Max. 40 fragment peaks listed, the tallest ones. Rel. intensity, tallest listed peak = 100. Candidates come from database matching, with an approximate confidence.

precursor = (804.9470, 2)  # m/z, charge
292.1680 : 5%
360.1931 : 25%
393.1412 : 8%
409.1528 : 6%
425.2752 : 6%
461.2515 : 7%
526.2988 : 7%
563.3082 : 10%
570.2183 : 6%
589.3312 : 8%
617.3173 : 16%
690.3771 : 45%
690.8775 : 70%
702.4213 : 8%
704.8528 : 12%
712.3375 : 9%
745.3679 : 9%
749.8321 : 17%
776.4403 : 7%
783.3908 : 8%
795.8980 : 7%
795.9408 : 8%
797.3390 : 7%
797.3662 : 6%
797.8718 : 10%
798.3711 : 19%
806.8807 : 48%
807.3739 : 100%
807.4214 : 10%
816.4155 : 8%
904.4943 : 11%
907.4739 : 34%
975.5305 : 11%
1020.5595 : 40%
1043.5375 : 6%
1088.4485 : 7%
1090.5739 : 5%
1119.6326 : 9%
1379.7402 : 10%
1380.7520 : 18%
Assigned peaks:
563.3082 y5
907.4739 y9
1020.5595 y10 +I
1119.6326 y11 +V
1379.7402 y13 +PY
690.3771 y13(2+)
589.3312 b5
702.4213 b6 +I
795.9408 precursor-H2O(2+)
360.1931 int. PYV
690.8775 y13(2+) isotope
Matches:
1) TKPYVITGSVDTTVK 90%
Modifications: none; Chemical formula: C72H121N17O24; Calculated monoisotopic mass: 1607.8770 Da; Precursor error: +1.5 ppm; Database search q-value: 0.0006; Order not fixed by the main ion series: T1-K2, P3-Y4, T7-V10, D11-K15

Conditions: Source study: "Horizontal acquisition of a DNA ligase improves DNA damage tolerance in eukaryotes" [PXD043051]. This sample is of Adineta vaga origin. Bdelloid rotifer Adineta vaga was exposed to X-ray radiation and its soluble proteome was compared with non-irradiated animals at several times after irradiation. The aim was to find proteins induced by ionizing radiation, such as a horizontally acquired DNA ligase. Recorded for this sample: material: whole animal soluble protein extract. Digestion: trypsin. Recorded on timsTOF Pro.